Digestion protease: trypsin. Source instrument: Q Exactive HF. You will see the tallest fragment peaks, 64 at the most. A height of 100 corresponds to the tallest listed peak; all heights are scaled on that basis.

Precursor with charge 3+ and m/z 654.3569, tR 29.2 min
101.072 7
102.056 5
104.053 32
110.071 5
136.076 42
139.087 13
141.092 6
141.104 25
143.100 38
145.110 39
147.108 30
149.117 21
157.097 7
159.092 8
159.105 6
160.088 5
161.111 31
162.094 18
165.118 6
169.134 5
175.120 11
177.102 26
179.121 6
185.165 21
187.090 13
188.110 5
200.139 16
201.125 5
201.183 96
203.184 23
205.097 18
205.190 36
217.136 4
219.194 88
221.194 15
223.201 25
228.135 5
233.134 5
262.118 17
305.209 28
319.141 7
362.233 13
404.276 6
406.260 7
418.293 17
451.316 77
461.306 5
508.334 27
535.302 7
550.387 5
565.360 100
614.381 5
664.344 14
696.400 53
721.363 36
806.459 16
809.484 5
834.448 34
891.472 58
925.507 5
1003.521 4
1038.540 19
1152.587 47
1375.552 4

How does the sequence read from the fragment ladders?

Precursor m/z 654.3569 at 3+ works out to 1960.049 Da neutral mass.

y ladder as read from the C-terminus, with water plus a proton (19.018) as the base:
y1 451.316: +432.298 = K(+304.21)
y2 508.334: +57.018 = G
y3 565.360: +57.026 = G
y4 696.400: +131.040 = M
y5 809.484: +113.084 = L/I
From the end of the y ladder to the whole peptide (MH+): 1151.57 = a gap, not read here

The b ions, taken from the N-terminus, build up from a proton (1.007):
b1 406.260: +405.253 = T with the terminal +304.21
b2 535.302: +129.042 = E
b3 664.344: +129.042 = E
b4 721.363: +57.019 = G
b5 834.448: +113.085 = L/I
b6 891.472: +57.024 = G
b7 1038.540: +147.068 = F
b8 1152.587: +114.047 = N

The spectrum matches [+304.2054]-TEEGLGFNIMGGK[+304.2054], whose calculated mass is 1960.055 Da. Telling L from I takes more than these masses.

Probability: 0.99
Assigned peaks: 565.360 [y3], 451.316 [y1], 891.472 [b6], 696.400 [y4], 1152.587 [b8], 721.363 [b4], 834.448 [b5], 104.053 [immonium M], 305.209 [intact tag], 508.334 [y2], 1038.540 [b7], 806.459 [a5], 664.344 [b3], 319.141 [int. GFN], 406.260 [b1], 535.302 [b2], 102.056 [immonium E], 228.135 [int. GLG], 809.484 [y5]